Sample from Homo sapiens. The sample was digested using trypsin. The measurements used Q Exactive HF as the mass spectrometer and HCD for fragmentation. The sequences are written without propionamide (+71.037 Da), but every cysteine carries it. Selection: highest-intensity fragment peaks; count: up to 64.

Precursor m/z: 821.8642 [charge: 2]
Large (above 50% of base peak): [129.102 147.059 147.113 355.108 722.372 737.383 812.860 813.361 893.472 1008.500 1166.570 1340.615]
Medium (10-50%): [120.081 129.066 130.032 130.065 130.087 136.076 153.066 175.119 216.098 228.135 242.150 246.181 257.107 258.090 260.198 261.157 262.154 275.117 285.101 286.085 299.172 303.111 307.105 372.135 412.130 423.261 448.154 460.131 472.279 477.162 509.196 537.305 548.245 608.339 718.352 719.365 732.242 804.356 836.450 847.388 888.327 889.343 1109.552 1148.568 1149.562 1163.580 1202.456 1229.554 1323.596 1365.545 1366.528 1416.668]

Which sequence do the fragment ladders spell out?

With a charge of 2+, the precursor at m/z 821.8642 amounts to 1641.714 Da as a neutral molecule.

y ladder from the C-terminus, baseline water + proton = 19.018:
y1 147.113: +128.095 = K
y2 260.198: +113.085 = L/I
y3 423.261: +163.063 = Y
y4 537.305: +114.044 = N
y5 608.339: +71.034 = A
y6 737.383: +129.044 = E
y7 836.450: +99.067 = V
y8 893.472: +57.022 = G
y9 1008.500: +115.028 = D
y10 1109.552: +101.052 = T
y11 1166.570: +57.018 = G
y12 1340.615: +174.045 = C(+71.04)
How far from the last y ion to MH+? 302.11 = maybe C(+71.04) + Q; order not shown

b ladder, read from the N-terminal end, beginning with a proton (1.007):
b2 303.111: +302.104 = maybe C(+71.04) + Q; order not shown
b3 477.162: +174.051 = C(+71.04)

So far the sequence reads [gap 302.104]CGTDGVEANYLK, with masses in place of the unread parts. Each L may be isoleucine.

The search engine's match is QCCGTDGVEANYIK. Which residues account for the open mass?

- QC(pam): calculated 302.105, observed 302.104
Calculated mass 1641.713 Da; observed 1641.714 Da.

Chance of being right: 0.99
What each peak is: {"129.102": "y1-H2O", "130.087": "y1-NH3", "136.076": "Imm-Y", "147.113": "y1", "260.198": "y2", "275.117": "a2", "285.101": "b2-H2O", "286.085": "b2-NH3", "303.111": "b2", "423.261": "y3", "448.154": "internal CGTD", "460.131": "b3-NH3", "477.162": "b3", "537.305": "y4", "608.339": "y5", "719.365": "y6-H2O", "732.242": "b6-H2O", "737.383": "y6", "812.860": "prec-H2O²⁺", "813.361": "prec-NH3²⁺", "836.450": "y7", "888.327": "b8-H2O", "893.472": "y8", "1008.500": "y9", "1109.552": "y10", "1148.568": "y11-H2O", "1149.562": "y11-H2O+i", "1166.570": "y11", "1202.456": "b11-H2O", "1323.596": "y12-NH3", "1340.615": "y12"}